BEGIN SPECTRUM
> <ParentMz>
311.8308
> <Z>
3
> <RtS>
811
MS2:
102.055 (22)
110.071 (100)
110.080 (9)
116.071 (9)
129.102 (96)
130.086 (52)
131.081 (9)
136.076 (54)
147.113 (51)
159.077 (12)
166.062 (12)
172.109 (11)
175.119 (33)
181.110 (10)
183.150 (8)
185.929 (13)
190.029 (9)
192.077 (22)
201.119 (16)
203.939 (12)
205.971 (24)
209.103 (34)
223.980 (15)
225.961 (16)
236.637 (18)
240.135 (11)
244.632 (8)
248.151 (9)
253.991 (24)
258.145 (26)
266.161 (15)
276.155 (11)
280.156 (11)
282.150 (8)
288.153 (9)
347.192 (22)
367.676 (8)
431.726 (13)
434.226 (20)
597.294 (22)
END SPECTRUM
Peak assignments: 147.113 -> y1 +K | 276.155 -> y2 +E | 347.192 -> y3 +A | 434.226 -> y4 +S | 597.294 -> y5 +Y | 431.726 -> y7++ +HK | 288.153 -> y7+++ | 209.103 -> b2 +AH | 129.102 -> y1-H2O | 130.086 -> y1-NH3 | 258.145 -> y2-H2O | 181.110 -> a2 | 131.081 -> internal-SA-CO | 159.077 -> internal-SA | 266.161 -> internal-HK | 102.055 -> immonium E | 110.071 -> immonium H | 136.076 -> immonium Y
Sequences that fit:
1. AHKYSAEK (very strong, 99%)
PTMs: none
Mass error: -1.1 ppm
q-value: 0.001
Measured neutral mass: 932.471 Da
Order taken from the database: none

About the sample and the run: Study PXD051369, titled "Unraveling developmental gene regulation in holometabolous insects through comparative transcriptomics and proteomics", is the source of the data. Sample from Bombyx mori. Recorded for this sample: material: whole animal; time: egg, freshly laid (white); stage: egg. Enzyme used for proteolysis: trypsin. Instrument and fragmentation method: Orbitrap Exploris 480, HCD.